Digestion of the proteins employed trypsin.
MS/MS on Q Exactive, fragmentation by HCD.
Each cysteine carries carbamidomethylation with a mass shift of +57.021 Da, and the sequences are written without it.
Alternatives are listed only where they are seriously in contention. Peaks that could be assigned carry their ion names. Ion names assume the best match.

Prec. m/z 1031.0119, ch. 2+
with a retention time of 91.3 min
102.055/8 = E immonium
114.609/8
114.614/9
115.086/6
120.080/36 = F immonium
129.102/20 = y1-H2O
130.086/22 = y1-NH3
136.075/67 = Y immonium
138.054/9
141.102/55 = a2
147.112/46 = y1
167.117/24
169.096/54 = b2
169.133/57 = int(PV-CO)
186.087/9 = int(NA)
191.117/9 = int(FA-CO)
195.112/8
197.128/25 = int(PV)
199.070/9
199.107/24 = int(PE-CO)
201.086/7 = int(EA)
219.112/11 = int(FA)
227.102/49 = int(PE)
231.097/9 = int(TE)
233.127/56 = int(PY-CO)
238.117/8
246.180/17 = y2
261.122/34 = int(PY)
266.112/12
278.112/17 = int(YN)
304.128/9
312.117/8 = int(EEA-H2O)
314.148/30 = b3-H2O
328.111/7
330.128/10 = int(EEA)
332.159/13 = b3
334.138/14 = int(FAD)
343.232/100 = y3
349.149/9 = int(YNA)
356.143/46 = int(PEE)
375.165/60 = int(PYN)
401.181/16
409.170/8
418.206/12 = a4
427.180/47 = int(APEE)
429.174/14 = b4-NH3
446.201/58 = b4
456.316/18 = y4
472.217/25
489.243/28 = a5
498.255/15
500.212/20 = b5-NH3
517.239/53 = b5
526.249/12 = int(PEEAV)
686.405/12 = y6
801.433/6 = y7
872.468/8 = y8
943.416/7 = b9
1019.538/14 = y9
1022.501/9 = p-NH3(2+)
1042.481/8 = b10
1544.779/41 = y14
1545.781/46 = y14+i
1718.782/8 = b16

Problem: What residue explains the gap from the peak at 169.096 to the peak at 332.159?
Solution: With a residue mass of 163.063, tyrosine (Y) matches the gap of 163.063.

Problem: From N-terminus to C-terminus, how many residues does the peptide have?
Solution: Peptide length = 19 residues.

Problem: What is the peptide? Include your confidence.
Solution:
1) APYNAPEEAVFADTEIPVK: 0.99

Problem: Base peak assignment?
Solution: At m/z 343.232 the ion is y3, which denotes the last 3 residues (PVK), charge 1+.